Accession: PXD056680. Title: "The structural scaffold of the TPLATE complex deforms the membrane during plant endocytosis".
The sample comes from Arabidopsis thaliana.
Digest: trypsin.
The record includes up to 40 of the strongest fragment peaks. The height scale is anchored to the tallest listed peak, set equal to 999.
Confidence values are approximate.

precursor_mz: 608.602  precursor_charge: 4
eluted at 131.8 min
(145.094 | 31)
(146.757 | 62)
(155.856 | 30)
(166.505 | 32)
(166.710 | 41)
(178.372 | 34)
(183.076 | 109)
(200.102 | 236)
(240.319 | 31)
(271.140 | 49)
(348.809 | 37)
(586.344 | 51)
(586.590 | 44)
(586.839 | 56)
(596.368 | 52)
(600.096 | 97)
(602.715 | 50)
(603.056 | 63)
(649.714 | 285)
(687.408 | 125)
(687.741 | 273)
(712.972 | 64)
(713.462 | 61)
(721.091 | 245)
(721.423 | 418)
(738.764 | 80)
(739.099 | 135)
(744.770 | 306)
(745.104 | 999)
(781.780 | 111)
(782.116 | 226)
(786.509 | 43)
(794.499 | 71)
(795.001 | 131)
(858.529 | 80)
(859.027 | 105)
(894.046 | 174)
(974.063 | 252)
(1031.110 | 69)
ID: AQATIC(cam)AQYKIAVTLLREILR [90%]
PTMs: carbamidomethylation on C6 | Chemical formula: C108H187N31O30S | Intensity explained: 56% | Backbone bonds with an ion: 8 of 20 | Measured neutral mass: 2430.379 Da | Residues the ladder does not order: A1-Q2, K10-R21
Explained peaks: b2-NH3 at 183.076, b2 at 200.102, b3 at 271.140, y15(3+) at 596.368, y16(3+) at 649.714, y17(3+) at 687.408, y17(3+) 13C at 687.741, y12(2+) at 712.972, y18(3+) at 721.091, y18(3+) 13C at 721.423, y19(3+) at 744.770, y13(2+) at 794.499, y13(2+) 13C at 795.001, y14(2+) at 858.529, y14(2+) 13C at 859.027, y15(2+) at 894.046, y16(2+) at 974.063